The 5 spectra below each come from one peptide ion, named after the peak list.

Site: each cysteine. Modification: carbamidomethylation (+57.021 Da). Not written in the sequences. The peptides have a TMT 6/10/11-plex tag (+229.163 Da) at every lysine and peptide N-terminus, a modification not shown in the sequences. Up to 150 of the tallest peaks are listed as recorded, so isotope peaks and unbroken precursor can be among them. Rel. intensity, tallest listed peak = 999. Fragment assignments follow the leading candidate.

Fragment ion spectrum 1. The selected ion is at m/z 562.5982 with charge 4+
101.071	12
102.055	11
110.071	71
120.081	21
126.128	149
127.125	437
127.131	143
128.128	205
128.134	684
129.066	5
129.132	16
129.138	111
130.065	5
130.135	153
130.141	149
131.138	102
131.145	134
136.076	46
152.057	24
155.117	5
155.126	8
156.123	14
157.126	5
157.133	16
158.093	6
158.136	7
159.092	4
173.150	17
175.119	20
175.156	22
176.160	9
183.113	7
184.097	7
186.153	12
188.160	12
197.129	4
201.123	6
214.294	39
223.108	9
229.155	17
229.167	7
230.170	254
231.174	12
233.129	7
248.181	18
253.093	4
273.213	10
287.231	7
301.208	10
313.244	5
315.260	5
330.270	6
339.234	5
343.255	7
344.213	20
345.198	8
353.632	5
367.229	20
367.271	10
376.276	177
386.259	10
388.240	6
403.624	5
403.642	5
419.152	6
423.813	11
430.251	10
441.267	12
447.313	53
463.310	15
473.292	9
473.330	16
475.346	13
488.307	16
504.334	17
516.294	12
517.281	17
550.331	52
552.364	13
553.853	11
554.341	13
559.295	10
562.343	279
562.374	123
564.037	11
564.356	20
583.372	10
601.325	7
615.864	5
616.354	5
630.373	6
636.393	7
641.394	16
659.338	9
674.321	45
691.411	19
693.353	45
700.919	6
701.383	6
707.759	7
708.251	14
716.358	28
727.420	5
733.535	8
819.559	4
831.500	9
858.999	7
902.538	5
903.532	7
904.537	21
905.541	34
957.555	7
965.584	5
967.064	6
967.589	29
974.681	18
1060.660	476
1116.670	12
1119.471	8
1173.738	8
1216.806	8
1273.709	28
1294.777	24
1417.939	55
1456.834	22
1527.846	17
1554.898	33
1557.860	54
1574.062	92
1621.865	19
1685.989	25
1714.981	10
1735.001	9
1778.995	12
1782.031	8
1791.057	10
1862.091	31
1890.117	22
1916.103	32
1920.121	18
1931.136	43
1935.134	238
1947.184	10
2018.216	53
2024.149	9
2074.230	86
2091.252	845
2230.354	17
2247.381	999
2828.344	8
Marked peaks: 101.07 is imm. Q; 102.06 is imm. E; 126.13 is reporter ion; 127.13 is reporter ion; 127.13 is reporter ion; 128.13 is reporter ion; 128.13 is reporter ion; 129.13 is reporter ion; 129.14 is reporter ion; 130.14 is reporter ion; 130.14 is reporter ion; 131.14 is reporter ion; 131.15 is reporter ion; 230.17 is whole tag; 231.17 is whole tag 13C; 273.21 is a1; 301.21 is b1; 367.27 is y2(2+); 376.28 is y1; 423.81 is y3(2+); 430.25 is b2; 516.29 is b5(2+); 552.36 is y5(2+); 559.30 is b3; 674.32 is b4; 701.38 is b8(2+); 733.54 is y2; 965.58 is y10-NH3(2+); 974.68 is y4; 1216.81 is y6; 1273.71 is b7; 1574.06 is y7; 1947.18 is y10; 2247.38 is prec
Candidates, best first:
#1 AEEDKLEQIKK (confidence 0.90)
Chemical formula: C89[13C]16H179N19[15N]4O29; Protein match: Prolyl 4-hydroxylase subunit alpha-1 (P4HA1, P13674)

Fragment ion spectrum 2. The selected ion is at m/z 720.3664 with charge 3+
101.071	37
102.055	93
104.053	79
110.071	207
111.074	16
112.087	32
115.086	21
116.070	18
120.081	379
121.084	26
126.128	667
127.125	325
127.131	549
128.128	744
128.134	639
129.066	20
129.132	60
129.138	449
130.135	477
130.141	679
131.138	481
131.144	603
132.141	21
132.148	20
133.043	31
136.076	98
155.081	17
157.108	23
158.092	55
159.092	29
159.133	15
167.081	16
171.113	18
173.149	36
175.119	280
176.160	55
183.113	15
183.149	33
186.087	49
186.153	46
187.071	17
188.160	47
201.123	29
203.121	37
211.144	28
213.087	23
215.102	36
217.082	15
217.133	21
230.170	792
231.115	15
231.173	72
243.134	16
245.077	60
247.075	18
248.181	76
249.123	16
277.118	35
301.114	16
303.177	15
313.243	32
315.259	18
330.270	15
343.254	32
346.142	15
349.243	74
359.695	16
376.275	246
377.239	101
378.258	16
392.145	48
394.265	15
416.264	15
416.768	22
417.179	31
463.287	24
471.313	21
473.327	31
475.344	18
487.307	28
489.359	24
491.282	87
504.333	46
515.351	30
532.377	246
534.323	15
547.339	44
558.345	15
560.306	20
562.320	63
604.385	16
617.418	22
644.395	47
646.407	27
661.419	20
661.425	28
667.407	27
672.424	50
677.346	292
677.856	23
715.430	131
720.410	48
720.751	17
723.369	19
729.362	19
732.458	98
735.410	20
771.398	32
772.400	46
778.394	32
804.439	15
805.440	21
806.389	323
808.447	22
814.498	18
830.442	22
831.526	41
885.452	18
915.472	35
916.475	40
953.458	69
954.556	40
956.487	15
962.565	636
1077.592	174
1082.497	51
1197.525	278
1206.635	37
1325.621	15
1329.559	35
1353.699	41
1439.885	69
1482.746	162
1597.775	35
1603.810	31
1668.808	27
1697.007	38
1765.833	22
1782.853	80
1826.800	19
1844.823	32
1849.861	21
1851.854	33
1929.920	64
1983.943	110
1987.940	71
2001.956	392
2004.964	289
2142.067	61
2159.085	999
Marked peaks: 102.06 is imm. E; 104.05 is imm. M; 112.09 is imm. R-NH3; 120.08 is imm. F; 121.08 is imm. F 13C; 126.13 is reporter ion; 127.13 is reporter ion; 127.13 is reporter ion; 128.13 is reporter ion; 128.13 is reporter ion; 129.13 is reporter ion; 129.14 is reporter ion; 130.14 is reporter ion; 130.14 is reporter ion; 131.14 is reporter ion; 131.14 is reporter ion; 132.14 is reporter ion 13C; 132.15 is reporter ion 13C; 157.11 is y1-H2O; 158.09 is y1-NH3; 171.11 is int(VA); 175.12 is y1; 186.09 is int(NA); 187.07 is int(AD); 203.12 is int(MV-CO); 217.08 is int(DE-CO); 230.17 is whole tag; 231.12 is int(MV); 231.17 is whole tag 13C; 245.08 is int(DE); 247.08 is int(DM); 249.12 is int(EF-CO); 277.12 is int(EF); 301.11 is int(NAD); 346.14 is int(DMV); 349.24 is a1; 377.24 is b1; 392.15 is int(DEF); 416.26 is y5(2+); 417.18 is int(DMVA); 463.29 is a2; 487.31 is int(EK); 491.28 is b2; 515.35 is y2-NH3; 532.38 is y2; 534.32 is a3; 558.35 is int(AEK); 562.32 is b3; 644.40 is y3-NH3; 661.42 is y3; 677.35 is b4; 715.43 is y4-NH3; 732.46 is y4; 778.39 is a5; 806.39 is b5; 814.50 is y5-NH3; 831.53 is y5; 953.46 is b6; 962.57 is y6; 1077.59 is y7; 1082.50 is b7; 1197.53 is b8; 1206.64 is y8; 1353.70 is y9; 1482.75 is y10; 1597.78 is y11; 1668.81 is y12; 1765.83 is y13-NH3; 1782.85 is y13; 2159.09 is prec
Candidates, best first:
#1 FNADEFEDMVAEKR (confidence 0.99)
Chemical formula: C89[13C]8H149N21[15N]2O30S; Protein match: Large ribosomal subunit protein uL16 (RPL10, P27635)

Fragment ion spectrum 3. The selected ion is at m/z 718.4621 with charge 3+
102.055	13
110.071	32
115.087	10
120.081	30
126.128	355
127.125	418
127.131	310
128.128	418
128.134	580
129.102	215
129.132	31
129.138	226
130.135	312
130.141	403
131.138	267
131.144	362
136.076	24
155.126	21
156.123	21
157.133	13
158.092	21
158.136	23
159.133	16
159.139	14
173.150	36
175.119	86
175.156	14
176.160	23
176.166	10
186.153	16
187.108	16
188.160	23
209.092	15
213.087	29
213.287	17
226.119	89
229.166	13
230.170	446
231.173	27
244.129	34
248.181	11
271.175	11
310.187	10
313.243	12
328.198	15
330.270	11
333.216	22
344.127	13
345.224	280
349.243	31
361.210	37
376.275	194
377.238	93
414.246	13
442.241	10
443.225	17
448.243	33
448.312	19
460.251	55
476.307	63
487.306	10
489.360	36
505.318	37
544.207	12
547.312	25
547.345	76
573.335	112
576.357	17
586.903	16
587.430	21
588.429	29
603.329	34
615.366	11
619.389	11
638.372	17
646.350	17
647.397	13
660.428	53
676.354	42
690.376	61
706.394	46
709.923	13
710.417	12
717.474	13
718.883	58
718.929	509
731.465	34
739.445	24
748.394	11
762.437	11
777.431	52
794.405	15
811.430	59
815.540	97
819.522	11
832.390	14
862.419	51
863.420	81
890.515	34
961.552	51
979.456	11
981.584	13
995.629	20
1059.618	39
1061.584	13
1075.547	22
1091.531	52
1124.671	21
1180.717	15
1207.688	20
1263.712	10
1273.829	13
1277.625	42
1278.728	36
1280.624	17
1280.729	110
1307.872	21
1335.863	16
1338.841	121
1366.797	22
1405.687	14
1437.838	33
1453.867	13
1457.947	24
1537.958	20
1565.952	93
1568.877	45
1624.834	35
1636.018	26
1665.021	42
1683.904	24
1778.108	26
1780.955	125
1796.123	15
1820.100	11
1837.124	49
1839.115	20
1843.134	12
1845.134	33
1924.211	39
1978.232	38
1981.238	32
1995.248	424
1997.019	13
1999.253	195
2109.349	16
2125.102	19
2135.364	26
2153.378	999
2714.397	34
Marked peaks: 102.06 is imm. E; 126.13 is reporter ion; 127.13 is reporter ion; 127.13 is reporter ion; 128.13 is reporter ion; 128.13 is reporter ion; 129.13 is reporter ion; 129.14 is reporter ion; 130.14 is reporter ion; 130.14 is reporter ion; 131.14 is reporter ion; 131.14 is reporter ion; 136.08 is imm. Y; 230.17 is whole tag; 231.17 is whole tag 13C; 376.28 is y1; 489.36 is y2; 586.90 is b4(2+); 587.43 is b1; 588.43 is y3; 815.54 is b3; 981.58 is y6; 1307.87 is a5; 1335.86 is b5; 1338.84 is y7; 1453.87 is y8; 1537.96 is a7; 1565.95 is b7; 1665.02 is b8; 1778.11 is b9; 2153.38 is prec
Candidates, best first:
#1 KIDKYTEVLK (confidence 0.90)
Chemical formula: C89[13C]16H177N17[15N]4O25; Protein match: Large ribosomal subunit protein uL13 (RPL13A, P40429)

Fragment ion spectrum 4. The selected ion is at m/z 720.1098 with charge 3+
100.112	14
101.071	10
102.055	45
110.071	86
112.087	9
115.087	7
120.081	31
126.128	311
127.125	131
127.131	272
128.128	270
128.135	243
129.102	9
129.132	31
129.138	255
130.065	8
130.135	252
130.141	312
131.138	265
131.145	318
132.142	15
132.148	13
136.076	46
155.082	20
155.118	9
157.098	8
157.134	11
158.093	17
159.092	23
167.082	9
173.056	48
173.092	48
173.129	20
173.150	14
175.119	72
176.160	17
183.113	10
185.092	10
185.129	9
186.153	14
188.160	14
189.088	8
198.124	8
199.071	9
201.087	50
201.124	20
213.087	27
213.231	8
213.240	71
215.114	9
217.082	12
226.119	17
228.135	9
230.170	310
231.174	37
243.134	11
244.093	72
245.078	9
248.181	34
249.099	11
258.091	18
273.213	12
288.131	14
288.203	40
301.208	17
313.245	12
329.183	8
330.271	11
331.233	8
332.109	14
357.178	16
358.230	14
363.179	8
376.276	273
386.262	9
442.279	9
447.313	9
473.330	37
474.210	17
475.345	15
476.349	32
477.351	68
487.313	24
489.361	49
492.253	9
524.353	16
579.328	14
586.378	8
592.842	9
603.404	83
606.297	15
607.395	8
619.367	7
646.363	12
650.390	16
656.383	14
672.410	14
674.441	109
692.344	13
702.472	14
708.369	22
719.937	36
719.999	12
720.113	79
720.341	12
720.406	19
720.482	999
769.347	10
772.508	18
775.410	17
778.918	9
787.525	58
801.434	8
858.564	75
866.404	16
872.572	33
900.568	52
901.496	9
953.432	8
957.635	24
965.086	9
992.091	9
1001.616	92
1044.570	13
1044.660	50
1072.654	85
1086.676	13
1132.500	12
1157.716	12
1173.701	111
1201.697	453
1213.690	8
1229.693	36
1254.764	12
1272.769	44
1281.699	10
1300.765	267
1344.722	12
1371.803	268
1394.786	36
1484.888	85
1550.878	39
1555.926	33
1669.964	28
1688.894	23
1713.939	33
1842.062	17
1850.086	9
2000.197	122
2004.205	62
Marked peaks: 101.07 is imm. Q; 102.06 is imm. E; 126.13 is reporter ion; 127.13 is reporter ion; 127.13 is reporter ion; 128.13 is reporter ion; 128.14 is reporter ion; 129.13 is reporter ion; 129.14 is reporter ion; 130.14 is reporter ion; 130.14 is reporter ion; 131.14 is reporter ion; 131.15 is reporter ion; 132.14 is reporter ion 13C; 132.15 is reporter ion 13C; 155.08 is int(TA-H2O); 157.13 is int(AL-CO); 173.09 is int(TA); 185.13 is int(AL); 201.09 is int(AE); 228.14 is int(NL); 230.17 is whole tag; 231.17 is whole tag 13C; 273.21 is a1; 301.21 is b1; 376.28 is y1; 442.28 is b4-NH3(2+); 489.36 is y2; 586.38 is y3-NH3; 592.84 is b7-NH3(2+); 603.40 is y3; 674.44 is y4; 720.11 is prec(3+); 772.51 is b3; 787.53 is y5; 858.56 is y6; 872.57 is a4; 900.57 is b4; 957.64 is y7; 1001.62 is b5; 1044.66 is a6; 1072.65 is b6; 1086.68 is y8; 1157.72 is y9; 1173.70 is a7; 1201.70 is b7; 1272.77 is a8; 1300.77 is b8; 1371.80 is b9; 1484.89 is b10; 1555.93 is b11; 1669.96 is b12
Candidates, best first:
#1 ANKQTAEVALANLK (confidence 0.99)
Chemical formula: C87[13C]12H171N22[15N]3O27

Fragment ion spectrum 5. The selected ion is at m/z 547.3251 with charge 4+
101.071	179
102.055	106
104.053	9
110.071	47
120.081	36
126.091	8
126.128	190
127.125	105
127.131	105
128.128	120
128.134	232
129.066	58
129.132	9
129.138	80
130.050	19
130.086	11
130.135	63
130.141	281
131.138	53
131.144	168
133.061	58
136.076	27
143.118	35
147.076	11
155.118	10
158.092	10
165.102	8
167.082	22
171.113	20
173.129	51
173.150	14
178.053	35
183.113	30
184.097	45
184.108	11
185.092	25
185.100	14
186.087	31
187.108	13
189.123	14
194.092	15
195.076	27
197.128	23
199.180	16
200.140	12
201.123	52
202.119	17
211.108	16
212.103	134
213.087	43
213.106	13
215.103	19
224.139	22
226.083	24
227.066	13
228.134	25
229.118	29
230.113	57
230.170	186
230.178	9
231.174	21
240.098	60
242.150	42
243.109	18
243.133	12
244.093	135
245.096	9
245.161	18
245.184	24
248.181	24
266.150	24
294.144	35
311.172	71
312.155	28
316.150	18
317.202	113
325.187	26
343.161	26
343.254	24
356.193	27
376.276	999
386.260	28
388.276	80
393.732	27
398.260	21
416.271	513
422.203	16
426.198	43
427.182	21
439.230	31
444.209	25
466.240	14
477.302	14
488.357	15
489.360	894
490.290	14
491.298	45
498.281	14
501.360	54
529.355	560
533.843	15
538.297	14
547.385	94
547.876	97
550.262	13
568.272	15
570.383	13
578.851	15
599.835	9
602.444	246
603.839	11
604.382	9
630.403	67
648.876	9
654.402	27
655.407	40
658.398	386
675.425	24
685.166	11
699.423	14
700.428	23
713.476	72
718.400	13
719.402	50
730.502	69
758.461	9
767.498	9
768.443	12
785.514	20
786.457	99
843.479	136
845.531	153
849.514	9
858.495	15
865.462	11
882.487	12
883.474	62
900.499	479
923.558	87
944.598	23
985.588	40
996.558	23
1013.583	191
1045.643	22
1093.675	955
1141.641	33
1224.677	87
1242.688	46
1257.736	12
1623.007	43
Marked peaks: 101.07 is imm. Q; 102.06 is imm. E; 126.13 is reporter ion; 127.13 is reporter ion; 127.13 is reporter ion; 128.13 is reporter ion; 128.13 is reporter ion; 129.13 is reporter ion; 129.14 is reporter ion; 130.14 is reporter ion; 130.14 is reporter ion; 131.14 is reporter ion; 131.14 is reporter ion; 143.12 is int(GI-CO); 158.09 is int(QG-CO); 171.11 is int(GI); 173.13 is int(TV-CO); 183.11 is int(TV-H2O); 186.09 is int(QG); 187.11 is int(VD-CO); 201.12 is int(TV); 202.12 is int(QT-CO); 212.10 is int(QT-H2O); 213.11 is int(QT-H2O) 13C; 215.10 is int(VD); 228.13 is int(GGI); 230.11 is int(QT); 230.17 is whole tag; 231.17 is whole tag 13C; 242.15 is int(IQ); 243.11 is int(QGG); 243.13 is int(IE); 244.09 is int(DQ); 245.10 is int(DQ) 13C; 245.18 is y2(2+); 316.15 is int(TVD); 317.20 is b1; 343.16 is int(VDQ); 356.19 is int(QGGI); 376.28 is y1; 388.28 is a2; 398.26 is b2-H2O; 416.27 is b2; 444.21 is int(QTVD); 489.36 is y2; 501.36 is a3; 529.36 is b3; 602.44 is y3; 630.40 is a4; 658.40 is b4; 713.48 is y4-NH3; 730.50 is y4; 758.46 is a5; 768.44 is b5-H2O; 786.46 is b5; 843.48 is b6; 845.53 is y5; 882.49 is b7-H2O; 883.47 is b7-NH3; 900.50 is b7; 944.60 is y6; 985.59 is a8; 996.56 is b8-NH3; 1013.58 is b8; 1045.64 is y7; 1141.64 is b9; 1224.68 is b10-H2O; 1242.69 is b10
Candidates, best first:
#1 SVIEQGGIQTVDQLIK (confidence 0.99)
Chemical formula: C91[13C]8H170N22[15N]2O30; Protein match: Programmed cell death 6-interacting protein (PDCD6IP, Q8WUM4)

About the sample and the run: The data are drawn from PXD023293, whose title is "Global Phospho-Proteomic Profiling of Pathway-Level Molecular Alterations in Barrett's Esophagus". Taxon: Homo sapiens. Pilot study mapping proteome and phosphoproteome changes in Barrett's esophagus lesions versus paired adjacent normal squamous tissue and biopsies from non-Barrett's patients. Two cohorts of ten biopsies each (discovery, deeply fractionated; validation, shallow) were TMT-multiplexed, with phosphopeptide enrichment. Digestion of the proteins employed trypsin. Run on Q Exactive HF-X. Fragment peaks have been charge-reduced to 1+ wherever their charge could be determined.